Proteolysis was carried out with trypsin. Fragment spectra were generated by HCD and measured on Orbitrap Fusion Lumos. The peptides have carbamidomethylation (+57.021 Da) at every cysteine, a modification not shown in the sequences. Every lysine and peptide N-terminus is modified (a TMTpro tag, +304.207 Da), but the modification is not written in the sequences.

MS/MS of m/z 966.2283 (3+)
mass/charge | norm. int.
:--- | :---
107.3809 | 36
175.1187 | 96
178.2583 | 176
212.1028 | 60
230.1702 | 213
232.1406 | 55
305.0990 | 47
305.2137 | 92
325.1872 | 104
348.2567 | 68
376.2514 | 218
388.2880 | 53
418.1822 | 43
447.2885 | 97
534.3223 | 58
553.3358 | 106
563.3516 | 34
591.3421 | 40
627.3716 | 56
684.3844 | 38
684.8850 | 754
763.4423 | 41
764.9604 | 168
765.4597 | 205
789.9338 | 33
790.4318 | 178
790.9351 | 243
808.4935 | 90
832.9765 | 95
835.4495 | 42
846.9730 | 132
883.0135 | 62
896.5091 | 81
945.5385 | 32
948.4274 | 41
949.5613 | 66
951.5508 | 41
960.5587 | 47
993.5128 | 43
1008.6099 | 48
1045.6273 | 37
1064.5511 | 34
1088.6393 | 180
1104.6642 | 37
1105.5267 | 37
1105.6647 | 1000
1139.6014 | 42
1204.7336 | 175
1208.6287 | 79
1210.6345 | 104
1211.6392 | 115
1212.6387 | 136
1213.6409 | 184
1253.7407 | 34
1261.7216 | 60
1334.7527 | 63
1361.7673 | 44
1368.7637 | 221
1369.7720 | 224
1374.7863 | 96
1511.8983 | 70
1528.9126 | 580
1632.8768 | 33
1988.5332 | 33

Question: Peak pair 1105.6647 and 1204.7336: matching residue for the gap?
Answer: The spacing comes out at 99.0689. That corresponds to valine (V), residue mass 99.0684.

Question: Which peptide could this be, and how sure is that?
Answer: AASGTKEDPNLVPSISNKR [confident]

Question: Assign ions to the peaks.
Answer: y(1) 175.1187 | y(4) 808.4935 | y(6) 1008.6099 | y(7) 1105.6647 | y(7)++ 553.3358 | y(8) 1204.7336 | y(11) 1528.9126 | y(11)++ 764.9604 | b(1) 376.2514 | b(2) 447.2885 | b(3) 534.3223 | b(4) 591.3421 | b(7) 1253.7407 | b(7)++ 627.3716 | b(8) 1368.7637 | b(8)++ 684.8850 | b(10)++ 790.4318 | b(11)++ 846.9730 | b(12)++ 896.5091 | y(7)-NH3 1088.6393 | y(11)-NH3 1511.8983 | a(1) 348.2567 | p-NH3+++ 960.5587 | int(PN) 212.1028 | int(PNL) 325.1872 | tag ion 305.2137 | y(11)++ M+1 765.4597 | b(10)++ M+1 790.9351 | b(8) M+1 1369.7720

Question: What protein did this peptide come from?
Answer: Cytochrome c oxidase subunit 5B, mitochondrial (Cox5b, P19536), residues 68 to 86 (not unique: other genes encoding it, 1).

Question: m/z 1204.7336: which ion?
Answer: The peak at m/z 1204.7336 belongs to y(8), i.e. the last 8 residues (VPSISNKR), charge 1+.